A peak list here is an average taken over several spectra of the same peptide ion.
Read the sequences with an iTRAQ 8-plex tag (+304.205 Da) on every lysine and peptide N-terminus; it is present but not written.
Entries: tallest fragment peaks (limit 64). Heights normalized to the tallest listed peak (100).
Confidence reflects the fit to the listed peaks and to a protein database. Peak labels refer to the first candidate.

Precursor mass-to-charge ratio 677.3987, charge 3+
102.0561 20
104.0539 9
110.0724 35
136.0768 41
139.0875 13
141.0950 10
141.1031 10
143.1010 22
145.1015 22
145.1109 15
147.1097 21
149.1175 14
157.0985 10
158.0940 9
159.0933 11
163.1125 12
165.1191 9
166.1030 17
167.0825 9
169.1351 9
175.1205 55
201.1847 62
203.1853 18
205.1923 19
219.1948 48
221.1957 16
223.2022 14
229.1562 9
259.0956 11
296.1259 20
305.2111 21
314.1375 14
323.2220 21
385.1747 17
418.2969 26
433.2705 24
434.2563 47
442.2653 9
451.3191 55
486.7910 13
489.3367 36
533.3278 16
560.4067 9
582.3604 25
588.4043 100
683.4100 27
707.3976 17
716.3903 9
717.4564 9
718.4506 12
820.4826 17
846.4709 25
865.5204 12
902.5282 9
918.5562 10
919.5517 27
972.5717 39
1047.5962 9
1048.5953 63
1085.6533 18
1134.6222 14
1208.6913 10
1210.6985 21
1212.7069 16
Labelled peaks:
  451.32 y1+
  582.36 y2+
  683.41 y3+
  846.47 y4+
  418.30 b1+
  489.34 b2+
  588.40 b3+
  972.57 b7+
  1085.65 b8+
  560.41 a3+
  296.13 internal PSE-H2O
  314.14 internal PSE
  385.17 internal PSEA
  102.06 immonium E
  104.05 immonium M
  136.08 immonium Y
  305.21 cleaved tag
Potential peptides: {"LAVPSEALVYTMK": "99%"}
Mods: only the fixed ones
Molecular formula: C79[13C]14H156N20[15N]2O25S
Calculated monoisotopic mass: 2029.1743 Da
Explained intensity: 36%
Bonds covered: 9 of 12

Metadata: Species: Escherichia coli. Fragmentation technique: HCD.